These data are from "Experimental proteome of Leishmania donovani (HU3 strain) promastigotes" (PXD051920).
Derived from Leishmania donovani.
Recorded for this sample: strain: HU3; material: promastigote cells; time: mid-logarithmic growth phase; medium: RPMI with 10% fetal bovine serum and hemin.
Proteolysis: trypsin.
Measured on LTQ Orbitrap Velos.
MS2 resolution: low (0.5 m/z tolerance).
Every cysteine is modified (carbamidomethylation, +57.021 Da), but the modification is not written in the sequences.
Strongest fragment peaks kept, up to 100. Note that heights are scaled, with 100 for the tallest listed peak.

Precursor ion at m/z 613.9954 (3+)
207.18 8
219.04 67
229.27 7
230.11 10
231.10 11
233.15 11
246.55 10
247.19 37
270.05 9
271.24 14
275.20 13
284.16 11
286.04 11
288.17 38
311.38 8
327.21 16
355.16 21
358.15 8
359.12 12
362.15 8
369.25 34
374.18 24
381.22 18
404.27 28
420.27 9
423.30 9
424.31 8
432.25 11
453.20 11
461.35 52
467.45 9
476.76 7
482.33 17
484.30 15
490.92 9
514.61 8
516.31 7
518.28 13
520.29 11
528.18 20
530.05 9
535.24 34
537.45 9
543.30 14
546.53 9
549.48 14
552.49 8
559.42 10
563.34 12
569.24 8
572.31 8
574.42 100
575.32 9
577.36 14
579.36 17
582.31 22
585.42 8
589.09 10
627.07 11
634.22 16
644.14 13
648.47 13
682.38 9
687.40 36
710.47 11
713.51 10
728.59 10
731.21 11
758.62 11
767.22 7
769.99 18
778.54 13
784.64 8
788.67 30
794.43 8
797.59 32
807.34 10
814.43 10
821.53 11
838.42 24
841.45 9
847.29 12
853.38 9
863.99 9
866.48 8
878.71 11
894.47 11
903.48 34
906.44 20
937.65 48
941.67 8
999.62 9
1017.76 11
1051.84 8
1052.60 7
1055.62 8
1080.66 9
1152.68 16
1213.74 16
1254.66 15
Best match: FVDQHPGGVDTLLSVAGK
Estimated confidence: almost certain, 99%
PTMs: none | Molecular formula: C82H130N22O26 | Cleavages seen: 11 of 17 | Protein match: Cytochrome b5-like Heme/Steroid binding domain family protein (CGC20_7760, A0A3S7WQZ7) | Location: 34-51 | Species: Leishmania donovani | Neutral mass: 1838.964 Da | Order taken from the database: F1-V2, Q4-H5, P6-G8, A16-K18
Peak labels: a2 219.04, b2-H2O 229.27, b2 247.19, y3 275.20, y6++ 288.17, b3 362.15, y4 374.18, y5 461.35, y6 574.42, y6 13C 575.32, b11++ 577.36, y7 687.40, y8 788.67, y16++ 797.59, b8 838.42, y17++ or b17++ 847.29, y9 903.48, b9 937.65, y13 1213.74